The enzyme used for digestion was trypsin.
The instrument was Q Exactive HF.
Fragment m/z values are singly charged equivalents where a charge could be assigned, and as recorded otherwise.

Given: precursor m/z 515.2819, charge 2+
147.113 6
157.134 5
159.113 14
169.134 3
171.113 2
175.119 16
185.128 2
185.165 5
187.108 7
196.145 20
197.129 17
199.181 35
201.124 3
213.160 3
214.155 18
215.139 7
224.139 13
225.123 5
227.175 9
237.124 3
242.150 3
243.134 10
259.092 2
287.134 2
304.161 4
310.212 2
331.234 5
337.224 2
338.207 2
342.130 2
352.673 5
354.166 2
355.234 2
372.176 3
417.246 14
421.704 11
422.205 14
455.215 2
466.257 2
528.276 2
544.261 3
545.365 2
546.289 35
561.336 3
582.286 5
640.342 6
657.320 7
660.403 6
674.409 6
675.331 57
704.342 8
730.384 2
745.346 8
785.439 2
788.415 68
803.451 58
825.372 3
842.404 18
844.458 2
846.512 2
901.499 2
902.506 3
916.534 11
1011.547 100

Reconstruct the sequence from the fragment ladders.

At charge 2+, a precursor m/z of 515.2819 gives a neutral mass of 1028.549 Da.

y series, C-terminal residue first, counted from water plus a proton (19.018):
y1 175.119: +156.101 = R
y2 304.161: +129.042 = E
y3 417.246: +113.085 = L/I
y4 546.289: +129.043 = E
y5 675.331: +129.042 = E
y6 788.415: +113.084 = L/I
y7 901.499: +113.084 = L/I
What is left from the last y ion to MH+: 128.06 = Q

Series: b; read from: N-terminus; start: a proton (1.007):
b2 242.150: +241.143 = a mass that would fit L/I + Q
b3 355.234: +113.084 = L/I

The peptide that matches is QLLEELER, with a calculated mass of 1028.550 Da. The masses do not tell L from I, so that choice is not read from the ladders.

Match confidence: 99%
Labelled peaks:
  788.42 y6
  675.33 y5
  546.29 y4
  214.16 a2
  175.12 y1
  417.25 y3
  224.14 b2-H2O
  657.32 y5-H2O
  225.12 b2-NH3
  304.16 y2
  242.15 b2
  372.18 LEE internal
  338.21 b3-NH3
  901.50 y7
  528.28 y4-H2O
  287.13 y2-NH3
  354.17 LEE-H2O internal
  355.23 b3
  337.22 b3-H2O